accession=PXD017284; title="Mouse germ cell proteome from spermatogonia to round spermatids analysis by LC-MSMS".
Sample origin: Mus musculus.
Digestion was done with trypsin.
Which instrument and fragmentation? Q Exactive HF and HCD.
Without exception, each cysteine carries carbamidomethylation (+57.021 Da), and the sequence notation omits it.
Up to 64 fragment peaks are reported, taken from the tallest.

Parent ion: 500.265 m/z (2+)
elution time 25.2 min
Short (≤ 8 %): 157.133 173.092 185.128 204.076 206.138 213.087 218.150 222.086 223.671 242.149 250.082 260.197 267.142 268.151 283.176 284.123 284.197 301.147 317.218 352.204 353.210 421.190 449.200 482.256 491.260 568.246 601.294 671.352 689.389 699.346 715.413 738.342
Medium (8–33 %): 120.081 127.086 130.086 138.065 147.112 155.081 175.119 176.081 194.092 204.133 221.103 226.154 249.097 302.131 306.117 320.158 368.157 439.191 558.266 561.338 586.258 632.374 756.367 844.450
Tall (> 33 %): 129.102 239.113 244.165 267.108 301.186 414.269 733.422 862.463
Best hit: HETAFLGPK, secure
Modified residues: none; Elemental formula: C46H70N12O13; Monoisotopic mass: 998.5185 Da; Bond coverage: 8 of 8; Neutral mass: 998.515 Da; Cleavage: one end was not made by the enzyme
Annotated peaks: y1 at 147.11; y2 at 244.17; y3 at 301.19; y4 at 414.27; y5 at 561.34; y6 at 632.37; y7 at 733.42; y8 at 862.46; b2 at 267.11; b3 at 368.16; b4 at 439.19; b5 at 586.26; b6 at 699.35; b7 at 756.37; y1-H2O at 129.10; y1-NH3 at 130.09; y2-H2O at 226.15; y3-H2O at 283.18; y7-H2O at 715.41; y8-H2O at 844.45; b2-H2O at 249.10; b5-H2O at 568.25; a2 at 239.11; a5 at 558.27; a6 at 671.35; precursor-H2O 2+ at 491.26; internal-GP-CO at 127.09; internal-GP at 155.08; internal-TA at 173.09; internal-TAF at 320.16; internal-ETAF at 449.20; imm. F at 120.08